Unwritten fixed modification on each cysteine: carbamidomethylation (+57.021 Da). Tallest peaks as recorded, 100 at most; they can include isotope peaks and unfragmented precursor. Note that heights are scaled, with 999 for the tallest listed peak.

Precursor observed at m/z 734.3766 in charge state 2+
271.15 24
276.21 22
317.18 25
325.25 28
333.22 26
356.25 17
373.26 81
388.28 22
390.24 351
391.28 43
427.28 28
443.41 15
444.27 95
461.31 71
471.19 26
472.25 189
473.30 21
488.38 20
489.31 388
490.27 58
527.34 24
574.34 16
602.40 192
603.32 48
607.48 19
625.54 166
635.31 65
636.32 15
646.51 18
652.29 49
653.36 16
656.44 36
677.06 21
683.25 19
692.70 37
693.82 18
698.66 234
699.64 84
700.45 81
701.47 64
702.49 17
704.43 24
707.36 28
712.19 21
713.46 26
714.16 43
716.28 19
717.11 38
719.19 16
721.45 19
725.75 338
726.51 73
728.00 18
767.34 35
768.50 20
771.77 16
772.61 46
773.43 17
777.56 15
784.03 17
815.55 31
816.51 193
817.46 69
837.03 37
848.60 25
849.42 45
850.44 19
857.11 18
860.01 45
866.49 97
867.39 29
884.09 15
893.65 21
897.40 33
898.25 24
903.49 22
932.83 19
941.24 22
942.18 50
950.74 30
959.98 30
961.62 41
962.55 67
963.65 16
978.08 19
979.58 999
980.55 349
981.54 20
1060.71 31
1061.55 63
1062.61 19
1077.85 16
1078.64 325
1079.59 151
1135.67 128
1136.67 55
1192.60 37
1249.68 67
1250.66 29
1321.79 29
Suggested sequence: AFNGVYDVLVNEK (very high)
Modified residues: none
Error: -1.3 ppm
Explained intensity: 68%
Cleavages seen: 9 of 12
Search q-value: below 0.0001
Marked peaks:
ion	m/z
y2	276.21
b3	333.22
y3-NH3 or b4-NH3	373.26
y3 or b4	390.24
a5	461.31
b5-NH3	472.25
b5-NH3 isotope	473.30
y4 or b5	489.31
y5	602.40
y5 isotope	603.32
y11^2	625.54
b6-NH3	635.31
b6-NH3 isotope	636.32
b6	652.29
b6 isotope	653.36
precursor-H2O^2	725.75
b7	767.34
b7 isotope	768.50
y7	816.51
y7 isotope	817.46
b8-NH3	849.42
b8-NH3 isotope	850.44
b8	866.49
b8 isotope	867.39
y8	979.58
y8 isotope	980.55
y9	1078.64
y9 isotope	1079.59
y10	1135.67
y10 isotope	1136.67
b11	1192.60
y11	1249.68
y11 isotope	1250.66
b12	1321.79

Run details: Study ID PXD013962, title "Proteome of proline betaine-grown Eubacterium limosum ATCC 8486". The analysed material came from Eubacterium limosum. Sample details: strain: ATCC 8486; material: cells; medium: defined medium with 50 mM proline betaine; treatment: growth substrate proline betaine. Proteins were proteolysed with trypsin. Instrument = Orbitrap Fusion. Fragment masses are of low resolution, good to about 0.5 m/z.